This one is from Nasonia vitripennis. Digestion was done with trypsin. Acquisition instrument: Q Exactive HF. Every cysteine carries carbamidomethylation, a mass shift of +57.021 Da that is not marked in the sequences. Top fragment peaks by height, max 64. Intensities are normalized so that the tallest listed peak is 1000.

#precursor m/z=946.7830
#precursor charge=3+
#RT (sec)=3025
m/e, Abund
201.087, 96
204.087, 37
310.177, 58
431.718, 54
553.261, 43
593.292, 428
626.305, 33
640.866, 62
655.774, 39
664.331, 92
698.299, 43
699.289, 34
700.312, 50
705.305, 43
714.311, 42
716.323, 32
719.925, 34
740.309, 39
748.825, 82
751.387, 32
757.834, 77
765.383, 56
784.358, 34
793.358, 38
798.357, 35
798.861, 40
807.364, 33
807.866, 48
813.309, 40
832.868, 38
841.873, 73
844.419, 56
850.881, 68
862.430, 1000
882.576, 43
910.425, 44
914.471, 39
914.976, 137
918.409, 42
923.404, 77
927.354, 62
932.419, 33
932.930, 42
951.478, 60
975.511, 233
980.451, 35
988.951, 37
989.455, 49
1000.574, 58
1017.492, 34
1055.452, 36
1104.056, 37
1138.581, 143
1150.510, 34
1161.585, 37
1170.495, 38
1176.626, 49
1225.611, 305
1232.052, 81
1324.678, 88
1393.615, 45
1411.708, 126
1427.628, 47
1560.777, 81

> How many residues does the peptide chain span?
Its length is 26 residues.

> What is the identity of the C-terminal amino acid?
K, that is, lysine.

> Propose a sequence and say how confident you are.
AEISCHDNKDGTVSVSYLPTAPGEYK
Est. probability: 99%
Could also be: none found

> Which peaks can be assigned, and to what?
201.087 [b(2)], 310.177 [y(2)], 431.718 [y(8)^2+], 553.261 [PTAPGE internal], 593.292 [y(5)], 655.774 [b(12)-18^2+], 664.331 [y(6)], 698.299 [b(6)], 705.305 [b(13)-18^2+], 714.311 [b(13)^2+], 748.825 [b(14)-18^2+], 757.834 [b(14)^2+], 765.383 [y(7)], 798.357 [b(15)-18^2+], 798.861 [b(15)-17^2+], 807.364 [b(15)^2+], 807.866 [b(15)^2+ isotope], 813.309 [b(7)], 841.873 [b(16)-18^2+], 844.419 [y(8)-18], 850.881 [b(16)^2+], 862.430 [y(8)], 923.404 [b(17)-18^2+], 927.354 [b(8)], 932.419 [b(17)^2+], 975.511 [y(9)], 980.451 [b(18)-17^2+], 988.951 [b(18)^2+], 989.455 [b(18)^2+ isotope], 1055.452 [b(9)], 1138.581 [y(10)], 1170.495 [b(10)], 1225.611 [y(11)], 1324.678 [y(12)], 1411.708 [y(13)], 1427.628 [b(13)]

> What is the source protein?
Calponin-homology (CH) domain-containing protein (A0A7M7QGZ6), residues 1691 to 1716 (not unique: other genes encoding it, 4).

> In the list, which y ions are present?
y2, y5, y6, y7, y8, y9, y10, y11, y12 and y13.

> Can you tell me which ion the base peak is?
The peak at m/z 862.430 is assigned to y(8), which represents the last 8 residues (PTAPGEYK), charge 1+.

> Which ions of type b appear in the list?
b2, b6, b7, b8, b9, b10, b13, b14, b15, b16, b17 and b18.